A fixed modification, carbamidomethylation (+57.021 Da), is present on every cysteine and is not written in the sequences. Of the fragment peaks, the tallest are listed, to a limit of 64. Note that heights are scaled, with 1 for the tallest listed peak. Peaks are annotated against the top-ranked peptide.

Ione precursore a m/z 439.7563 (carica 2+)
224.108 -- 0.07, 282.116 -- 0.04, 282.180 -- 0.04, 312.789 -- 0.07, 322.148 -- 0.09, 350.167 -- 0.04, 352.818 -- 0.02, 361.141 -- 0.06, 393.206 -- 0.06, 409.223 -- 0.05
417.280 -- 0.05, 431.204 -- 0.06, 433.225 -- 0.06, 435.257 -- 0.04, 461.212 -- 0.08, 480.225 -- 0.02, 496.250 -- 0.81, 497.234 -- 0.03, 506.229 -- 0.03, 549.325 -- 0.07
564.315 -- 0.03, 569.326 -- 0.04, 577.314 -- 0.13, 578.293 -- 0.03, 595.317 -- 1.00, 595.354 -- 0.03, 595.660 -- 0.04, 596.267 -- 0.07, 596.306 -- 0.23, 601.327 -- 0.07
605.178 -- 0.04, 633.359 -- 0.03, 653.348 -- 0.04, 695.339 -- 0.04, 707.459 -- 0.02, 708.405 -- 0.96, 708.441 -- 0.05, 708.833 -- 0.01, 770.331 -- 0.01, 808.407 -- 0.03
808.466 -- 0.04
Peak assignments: internal-VSY 350.17, y4 496.25, y5-NH3 578.29, y5 595.32, b6 633.36, y6 708.41
Hits:
#1 AVIVSYAR (prob. 99%)
Calculated mass: 877.5022 Da | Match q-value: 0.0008 | Source protein: acetyl-CoA C-acyltransferase (CCNA_03575, A0A0H3CFB3) | Residues: 4-11 | Taxon: Caulobacter vibrioides | Neutral mass: 877.498 Da | Termini: one end was not made by the enzyme | Stretches of unproven order: A1-V2, S5-Y6, A7-R8

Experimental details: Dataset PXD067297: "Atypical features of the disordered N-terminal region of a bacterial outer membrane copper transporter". The material is from Caulobacter vibrioides NA1000. The digesting enzyme was trypsin. MS instrument: timsTOF Pro.